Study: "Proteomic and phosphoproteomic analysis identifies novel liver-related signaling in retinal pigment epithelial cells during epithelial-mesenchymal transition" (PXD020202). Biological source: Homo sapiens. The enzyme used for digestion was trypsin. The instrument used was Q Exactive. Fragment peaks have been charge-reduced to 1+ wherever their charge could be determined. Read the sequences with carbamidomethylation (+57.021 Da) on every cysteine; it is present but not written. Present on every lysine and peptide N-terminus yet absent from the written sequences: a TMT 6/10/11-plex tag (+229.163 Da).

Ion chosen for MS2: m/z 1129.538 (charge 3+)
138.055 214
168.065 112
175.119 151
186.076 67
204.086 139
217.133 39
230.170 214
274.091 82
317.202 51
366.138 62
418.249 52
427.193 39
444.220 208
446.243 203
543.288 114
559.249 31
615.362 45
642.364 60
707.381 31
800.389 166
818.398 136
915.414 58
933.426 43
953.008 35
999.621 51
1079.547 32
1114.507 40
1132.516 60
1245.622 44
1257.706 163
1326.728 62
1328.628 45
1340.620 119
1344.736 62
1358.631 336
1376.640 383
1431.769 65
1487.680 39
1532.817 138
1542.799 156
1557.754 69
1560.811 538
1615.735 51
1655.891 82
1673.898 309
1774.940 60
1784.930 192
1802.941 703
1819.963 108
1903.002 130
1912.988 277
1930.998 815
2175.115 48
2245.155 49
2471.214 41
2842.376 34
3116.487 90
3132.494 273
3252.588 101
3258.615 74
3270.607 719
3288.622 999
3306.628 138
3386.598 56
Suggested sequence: SEPVKEESSELEQPFAQDTS(+79.97)SVGPDR
Confidence in the match: weak
Lower-ranked matches: SEPVKEESSELEQPFAQDTSS(+79.97)VGPDR, very weak; SEPVKEESSELEQPFAQDT(+79.97)SSVGPDR, very weak
Explained peaks, taking the likeliest candidate: y1 (175.12), intact tag (230.17), b1 (317.20), a2 (418.25), y4-17 (427.19), y4 (444.22), b2 (446.24), int PFAQD (559.25), b4 (642.36), b9-18^2+ (707.38), y8-98 (800.39), y9-98 (915.41), b5 (999.62), b15-17^2+ (1079.55), y11-98 (1114.51), b7 (1257.71), b8-18 (1326.73), b8 (1344.74), y13-98 (1358.63), b9 (1431.77), a10 (1532.82), b10-18 (1542.80), b25-98^2+ (1557.75), b10 (1560.81), y15-98 (1615.74), b11-18 (1655.89), b11 (1673.90), a12 (1774.94), b12-18 (1784.93), b12 (1802.94), a13 (1903.00), b13-18 (1912.99), b13 (1931.00), b15 (2175.12), b18-18 (2471.21), precursor (3386.60)